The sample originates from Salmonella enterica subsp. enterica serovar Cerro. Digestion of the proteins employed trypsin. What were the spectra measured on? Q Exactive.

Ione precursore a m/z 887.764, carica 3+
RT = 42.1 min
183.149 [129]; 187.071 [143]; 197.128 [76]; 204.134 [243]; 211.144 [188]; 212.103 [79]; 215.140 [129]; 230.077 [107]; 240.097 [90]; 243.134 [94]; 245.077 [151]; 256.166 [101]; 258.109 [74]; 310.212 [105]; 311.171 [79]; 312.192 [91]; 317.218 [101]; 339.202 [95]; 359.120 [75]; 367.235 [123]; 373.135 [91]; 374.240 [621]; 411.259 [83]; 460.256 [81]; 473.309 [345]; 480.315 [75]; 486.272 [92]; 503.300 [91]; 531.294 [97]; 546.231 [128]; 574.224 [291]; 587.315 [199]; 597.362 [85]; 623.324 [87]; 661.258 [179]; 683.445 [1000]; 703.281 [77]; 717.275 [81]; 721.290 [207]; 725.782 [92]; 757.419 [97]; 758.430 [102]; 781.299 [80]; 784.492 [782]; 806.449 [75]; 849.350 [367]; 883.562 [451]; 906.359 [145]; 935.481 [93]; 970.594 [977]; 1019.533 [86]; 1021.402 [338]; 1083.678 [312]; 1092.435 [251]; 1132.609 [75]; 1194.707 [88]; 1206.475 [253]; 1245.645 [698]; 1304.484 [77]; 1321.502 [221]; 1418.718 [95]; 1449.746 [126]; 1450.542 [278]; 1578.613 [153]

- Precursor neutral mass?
  From (m/z − 1.00728) × 3 we get 2660.270 Da.

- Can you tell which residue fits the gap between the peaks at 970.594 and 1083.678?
  The gap is 113.084, which matches leucine or isoleucine (L/I), residue mass 113.084.

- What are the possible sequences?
  DASYHFQGDANDEQLSVTPLVGLGK
Estimated probability: 0.99

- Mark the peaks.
  y7 (683.45), y10 (970.59), y8 (784.49), y4 (374.24), y9 (883.56), b7 (849.35), y5 (473.31), b9 (1021.40), y11 (1083.68), b5 (574.22), b13 (1450.54), b11 (1206.48), b10 (1092.44), y2 (204.13), b12 (1321.50), b6 (721.29), internal-PL (211.14), b12(2+) (661.26), b14 (1578.61), internal-DE (245.08), b2 (187.07), internal-PL-28 (183.15), a5 (546.23), internal-PLVG (367.24), internal-ND (230.08), internal-PLV (310.21), y3 (317.22), b13(2+) (725.78), internal-TPL (312.19), internal-DEQ (373.14), internal-EQ-18 (240.10), y12-17 (1194.71), y12-18(2+) (597.36), internal-VTPL (411.26), b14-17(2+) (781.30), b12-17 (1304.48), b6-18 (703.28), internal-PLVGL (480.32), internal-NDE (359.12), internal-EQ (258.11)